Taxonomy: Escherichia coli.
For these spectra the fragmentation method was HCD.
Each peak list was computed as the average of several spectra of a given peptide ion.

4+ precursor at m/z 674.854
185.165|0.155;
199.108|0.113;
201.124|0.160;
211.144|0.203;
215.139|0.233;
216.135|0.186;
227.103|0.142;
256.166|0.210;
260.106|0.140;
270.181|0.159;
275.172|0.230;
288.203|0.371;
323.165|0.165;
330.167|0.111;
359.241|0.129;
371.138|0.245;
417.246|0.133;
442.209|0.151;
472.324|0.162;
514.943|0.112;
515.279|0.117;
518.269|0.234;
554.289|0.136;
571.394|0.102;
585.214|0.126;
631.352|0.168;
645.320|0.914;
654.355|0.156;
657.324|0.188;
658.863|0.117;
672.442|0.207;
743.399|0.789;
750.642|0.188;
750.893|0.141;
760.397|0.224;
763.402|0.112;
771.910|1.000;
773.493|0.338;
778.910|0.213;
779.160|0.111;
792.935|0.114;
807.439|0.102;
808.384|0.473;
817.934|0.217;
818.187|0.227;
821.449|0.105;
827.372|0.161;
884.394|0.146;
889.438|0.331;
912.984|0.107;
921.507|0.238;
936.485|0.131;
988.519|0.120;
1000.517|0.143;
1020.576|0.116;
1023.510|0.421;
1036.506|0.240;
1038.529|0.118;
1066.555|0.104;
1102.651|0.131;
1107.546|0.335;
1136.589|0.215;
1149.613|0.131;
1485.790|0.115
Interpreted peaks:
288.203  y2
773.493  y7
371.138  b3-NH3
1136.589  b11-NH3
672.442  y6
472.324  y4
827.372  b8-NH3
260.106  b2
359.241  y3
763.402  y13-H2O++
571.394  y5
Likeliest peptide: QMQVGGKDPLVPEENDK[Carboxymethyl]TTVIALR
P(correct): 0.90
Competing matches: none found
Monoisotopic mass: 2695.3851 Da; Matched intensity: 16%; Source protein: DNA-directed RNA polymerase subunit omega (rpoZ, P0A800); Residues: 29-52; Protein's organism: Escherichia coli